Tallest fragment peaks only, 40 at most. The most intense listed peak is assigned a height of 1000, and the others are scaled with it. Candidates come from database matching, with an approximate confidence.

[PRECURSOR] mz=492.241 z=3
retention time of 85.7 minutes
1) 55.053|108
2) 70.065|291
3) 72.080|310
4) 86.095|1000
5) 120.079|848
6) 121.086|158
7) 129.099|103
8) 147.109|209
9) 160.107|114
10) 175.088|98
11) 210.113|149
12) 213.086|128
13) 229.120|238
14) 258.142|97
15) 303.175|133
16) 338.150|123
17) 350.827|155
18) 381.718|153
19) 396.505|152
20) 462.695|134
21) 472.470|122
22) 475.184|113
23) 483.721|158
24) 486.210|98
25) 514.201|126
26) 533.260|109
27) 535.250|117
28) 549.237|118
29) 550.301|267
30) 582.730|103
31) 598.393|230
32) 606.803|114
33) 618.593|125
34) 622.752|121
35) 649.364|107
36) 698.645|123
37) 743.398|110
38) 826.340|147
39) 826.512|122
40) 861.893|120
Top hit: FDPDFGFVQFQK
Confidence: 0.90
Residues whose order the peaks leave open: F1-D2, P3-D4, F5-F7, Q9-K12
Ion assignments:
1) 55.053|108 (?)
2) 70.065|291 (imm P)
3) 72.080|310 (imm V)
4) 86.095|1000 (?)
5) 120.079|848 (imm F)
6) 121.086|158 (?)
7) 129.099|103 (?)
8) 147.109|209 (?)
9) 160.107|114 (?)
10) 175.088|98 (?)
11) 210.113|149 (?)
12) 213.086|128 (?)
13) 229.120|238 (?)
14) 258.142|97 (y2-NH3)
15) 303.175|133 (?)
16) 338.150|123 (?)
17) 350.827|155 (?)
18) 381.718|153 (?)
19) 396.505|152 (?)
20) 462.695|134 (?)
21) 472.470|122 (?)
22) 475.184|113 (b4)
23) 483.721|158 (?)
24) 486.210|98 (?)
25) 514.201|126 (?)
26) 533.260|109 (?)
27) 535.250|117 (?)
28) 549.237|118 (?)
29) 550.301|267 (y4)
30) 582.730|103 (?)
31) 598.393|230 (?)
32) 606.803|114 (y10 2+)
33) 618.593|125 (?)
34) 622.752|121 (?)
35) 649.364|107 (y5)
36) 698.645|123 (?)
37) 743.398|110 (?)
38) 826.340|147 (b7)
39) 826.512|122 (?)
40) 861.893|120 (?)

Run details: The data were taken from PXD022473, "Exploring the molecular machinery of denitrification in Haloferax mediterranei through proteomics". The analysed material came from Haloferax mediterranei ATCC 33500. Sample details: strain: R-4 (ATCC 33500); material: membrane fraction (detergent micelles); genotype: wild type; treatment: anaerobic with 50 mM nitrate (denitrifying); time: 6 days anaerobic incubation; medium: 20% salt water with 0.5% yeast extract; extract: Triton X-100 solubilised membrane proteins; method: reversed-phase peptide LC, positive ESI QTOF, Auto MS/MS. enzyme=trypsin. Fragmentation type: CID.